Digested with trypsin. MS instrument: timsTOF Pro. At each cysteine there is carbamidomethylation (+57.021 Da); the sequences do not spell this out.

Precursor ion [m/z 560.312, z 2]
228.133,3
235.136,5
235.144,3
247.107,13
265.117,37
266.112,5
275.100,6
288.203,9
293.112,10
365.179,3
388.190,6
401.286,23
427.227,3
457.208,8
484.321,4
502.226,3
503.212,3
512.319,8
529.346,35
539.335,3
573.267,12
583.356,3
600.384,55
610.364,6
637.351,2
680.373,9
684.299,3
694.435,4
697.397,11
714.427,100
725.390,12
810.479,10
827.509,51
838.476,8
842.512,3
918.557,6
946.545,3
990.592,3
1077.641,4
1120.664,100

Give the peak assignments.
ion	m/z
LN internal	228.13
a2	265.12
b2-18	275.10
y2	288.20
b2	293.11
b3-18	388.19
y3	401.29
LNAQ internal	427.23
b4-18	502.23
b4-17	503.21
y4-17	512.32
y4	529.35
b5-18	573.27
y5-17	583.36
y5	600.38
y6-17	697.40
y6	714.43
y7-17	810.48
y7	827.51

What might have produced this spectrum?
  EYLNAQILR	high

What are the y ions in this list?
y2, y3, y4, y5, y6 and y7.